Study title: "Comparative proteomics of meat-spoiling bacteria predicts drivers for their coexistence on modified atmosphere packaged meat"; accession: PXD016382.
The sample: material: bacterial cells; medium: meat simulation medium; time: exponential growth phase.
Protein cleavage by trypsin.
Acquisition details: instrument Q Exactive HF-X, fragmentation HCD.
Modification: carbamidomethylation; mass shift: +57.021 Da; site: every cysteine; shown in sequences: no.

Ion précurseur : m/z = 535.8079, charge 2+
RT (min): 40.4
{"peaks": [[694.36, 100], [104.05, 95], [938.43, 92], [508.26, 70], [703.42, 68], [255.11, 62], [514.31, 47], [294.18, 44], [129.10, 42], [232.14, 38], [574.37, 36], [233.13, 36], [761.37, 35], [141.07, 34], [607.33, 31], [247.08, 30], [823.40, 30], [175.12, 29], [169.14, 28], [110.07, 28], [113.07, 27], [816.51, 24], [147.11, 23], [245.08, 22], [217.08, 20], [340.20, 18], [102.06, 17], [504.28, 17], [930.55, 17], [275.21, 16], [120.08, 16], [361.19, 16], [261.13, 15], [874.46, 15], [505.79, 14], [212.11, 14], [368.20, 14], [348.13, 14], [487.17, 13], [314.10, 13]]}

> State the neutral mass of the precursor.
Evaluating 2 × (m/z − 1.00728) gives 1069.601 Da.

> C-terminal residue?
R = arginine.

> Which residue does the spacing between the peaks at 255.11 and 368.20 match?
The residue mass of leucine or isoleucine (L/I) is 113.08, which matches the gap of 113.09.

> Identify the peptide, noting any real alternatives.
[Carbamyl]-PNIESAIKR
Chance of being right: 85%

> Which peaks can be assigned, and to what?
y1 175.12
y5 574.37
y6 703.42
y7 816.51
y8 930.55
b1 141.07
b2 255.11
b3 368.20
a1 113.07
a3 340.20
imm(E) 102.06

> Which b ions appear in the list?
b1, b2 and b3.

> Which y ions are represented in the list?
y1, y5, y6, y7 and y8.

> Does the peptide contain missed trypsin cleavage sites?
It contains 1, located after K8.